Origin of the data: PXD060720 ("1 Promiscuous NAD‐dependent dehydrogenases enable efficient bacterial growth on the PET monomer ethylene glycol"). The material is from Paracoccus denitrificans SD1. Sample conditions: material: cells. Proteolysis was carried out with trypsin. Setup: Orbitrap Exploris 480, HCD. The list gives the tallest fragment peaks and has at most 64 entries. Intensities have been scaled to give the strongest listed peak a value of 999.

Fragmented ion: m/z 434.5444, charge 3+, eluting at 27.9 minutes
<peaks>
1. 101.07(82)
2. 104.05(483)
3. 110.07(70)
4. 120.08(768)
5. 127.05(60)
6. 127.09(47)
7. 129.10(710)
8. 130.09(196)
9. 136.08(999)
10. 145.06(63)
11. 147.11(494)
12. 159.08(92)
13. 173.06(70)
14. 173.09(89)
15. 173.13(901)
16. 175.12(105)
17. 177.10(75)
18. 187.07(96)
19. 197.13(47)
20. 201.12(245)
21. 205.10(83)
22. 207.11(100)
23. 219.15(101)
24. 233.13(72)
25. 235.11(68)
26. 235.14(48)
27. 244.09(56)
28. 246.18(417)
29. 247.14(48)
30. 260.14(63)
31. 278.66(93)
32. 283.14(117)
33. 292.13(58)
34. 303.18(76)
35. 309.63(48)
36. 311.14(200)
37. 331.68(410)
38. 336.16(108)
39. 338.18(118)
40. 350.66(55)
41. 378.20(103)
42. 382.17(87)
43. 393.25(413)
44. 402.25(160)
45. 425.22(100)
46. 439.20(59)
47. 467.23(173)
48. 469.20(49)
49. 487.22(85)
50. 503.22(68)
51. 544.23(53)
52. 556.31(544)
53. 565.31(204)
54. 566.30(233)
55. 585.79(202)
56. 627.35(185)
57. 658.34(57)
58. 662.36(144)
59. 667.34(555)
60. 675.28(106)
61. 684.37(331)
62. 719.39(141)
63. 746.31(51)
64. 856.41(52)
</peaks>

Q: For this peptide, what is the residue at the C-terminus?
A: Residue: lysine (K).

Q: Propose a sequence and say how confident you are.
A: MKGEGN(deam)GAYFVK
Probability correct: 98%

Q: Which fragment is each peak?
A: 104.05 is imm M; 120.08 is imm F; 129.10 is y1-18; 130.09 is y1-17; 136.08 is imm Y; 145.06 is GN(deam)-28 internal; 147.11 is y1; 159.08 is GE-28 internal; 173.06 is GN(deam) internal; 187.07 is GE internal; 197.13 is y3^2+; 207.11 is AY-28 internal; 219.15 is FV-28 internal; 235.11 is AY internal; 244.09 is GEG internal; 246.18 is y2; 247.14 is FV internal; 260.14 is b2; 278.66 is y4^2+; 283.14 is YF-28 internal; 292.13 is GAY internal; 309.63 is b6^2+; 311.14 is YF internal; 382.17 is AYF internal; 393.25 is y3; 439.20 is GAYF internal; 503.22 is b5; 556.31 is y4; 585.79 is y11^2+; 627.35 is y5; 667.34 is y6-17; 675.28 is b7; 684.37 is y6; 746.31 is b8; 856.41 is y8

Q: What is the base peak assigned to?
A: That's imm Y at m/z 136.08, in other words the immonium ion of tyrosine.

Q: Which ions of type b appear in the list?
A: b2, b5, b6, b7 and b8.